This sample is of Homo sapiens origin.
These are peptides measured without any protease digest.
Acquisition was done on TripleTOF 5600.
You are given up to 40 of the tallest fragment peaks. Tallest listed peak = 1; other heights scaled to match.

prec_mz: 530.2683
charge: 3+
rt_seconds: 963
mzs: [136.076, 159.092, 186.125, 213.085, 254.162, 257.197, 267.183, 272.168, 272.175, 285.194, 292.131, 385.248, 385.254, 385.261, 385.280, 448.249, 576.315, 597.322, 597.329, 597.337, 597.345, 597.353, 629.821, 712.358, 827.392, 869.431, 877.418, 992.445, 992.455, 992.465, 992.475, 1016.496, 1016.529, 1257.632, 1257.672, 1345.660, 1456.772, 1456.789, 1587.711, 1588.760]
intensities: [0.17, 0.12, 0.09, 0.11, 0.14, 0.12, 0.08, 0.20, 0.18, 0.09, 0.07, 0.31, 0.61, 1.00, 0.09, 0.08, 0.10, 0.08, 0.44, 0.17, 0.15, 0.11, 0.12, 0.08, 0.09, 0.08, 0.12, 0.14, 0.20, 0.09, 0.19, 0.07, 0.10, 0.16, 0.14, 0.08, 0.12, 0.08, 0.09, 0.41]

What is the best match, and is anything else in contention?
GKVYQWDDPDPRL
Conf.: 99%

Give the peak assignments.
385.254 (y3), 1588.760 (parent), 597.337 (y5), 136.076 (imm Y), 992.445 (b8), 257.197 (a3), 877.418 (b7), 159.092 (imm W), 576.315 (b5), 285.194 (b3), 186.125 (b2), 827.392 (y7), 712.358 (y6), 267.183 (b3-H2O), 448.249 (b4)

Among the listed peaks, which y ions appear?
y3, y5, y6 and y7.

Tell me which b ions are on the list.
b2, b3, b4, b5, b7 and b8.

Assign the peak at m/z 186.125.
m/z 186.125 is b2: the first 2 residues (GK), charge 1+.